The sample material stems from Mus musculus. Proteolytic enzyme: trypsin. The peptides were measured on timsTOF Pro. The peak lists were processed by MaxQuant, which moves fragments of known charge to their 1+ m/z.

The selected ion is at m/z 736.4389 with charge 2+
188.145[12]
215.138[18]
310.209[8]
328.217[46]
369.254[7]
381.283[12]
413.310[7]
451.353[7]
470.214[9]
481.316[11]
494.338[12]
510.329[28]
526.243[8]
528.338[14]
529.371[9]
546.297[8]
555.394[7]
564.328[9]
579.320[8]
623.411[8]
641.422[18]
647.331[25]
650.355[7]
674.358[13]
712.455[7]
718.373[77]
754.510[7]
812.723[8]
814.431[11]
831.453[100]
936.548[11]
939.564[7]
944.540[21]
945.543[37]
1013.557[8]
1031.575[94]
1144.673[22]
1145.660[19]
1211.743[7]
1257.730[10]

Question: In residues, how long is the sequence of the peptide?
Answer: Number of residues: 13.

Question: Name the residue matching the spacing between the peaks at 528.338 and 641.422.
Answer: The two peaks differ by 113.084; this matches leucine or isoleucine (L/I), residue mass 113.084.

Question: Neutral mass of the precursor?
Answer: 1470.863 Da, calculated as (m/z − 1.00728) × 2.

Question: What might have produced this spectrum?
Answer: TLLLSLLATEIER
Probability correct: 0.99

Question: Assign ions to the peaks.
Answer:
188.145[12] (?)
215.138[18] (b2)
310.209[8] (b3-H2O)
328.217[46] (b3)
369.254[7] (?)
381.283[12] (?)
413.310[7] (?)
451.353[7] (?)
470.214[9] (?)
481.316[11] (?)
494.338[12] (?)
510.329[28] (b5-H2O)
526.243[8] (?)
528.338[14] (b5)
529.371[9] (?)
546.297[8] (y4)
555.394[7] (?)
564.328[9] (y10-NH3^2)
579.320[8] (?)
623.411[8] (b6-H2O)
641.422[18] (b6)
647.331[25] (y5)
650.355[7] (?)
674.358[13] (?)
712.455[7] (?)
718.373[77] (y6)
754.510[7] (b7)
812.723[8] (?)
814.431[11] (y7-NH3)
831.453[100] (y7)
936.548[11] (?)
939.564[7] (?)
944.540[21] (y8)
945.543[37] (?)
1013.557[8] (y9-H2O)
1031.575[94] (y9)
1144.673[22] (y10)
1145.660[19] (?)
1211.743[7] (?)
1257.730[10] (y11)

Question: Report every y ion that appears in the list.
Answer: y4, y5, y6, y7, y8, y9, y10 and y11.

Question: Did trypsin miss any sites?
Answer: It has none.

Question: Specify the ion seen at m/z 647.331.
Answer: At m/z 647.331: y5, corresponding to the last 5 residues (TEIER), charge 1+.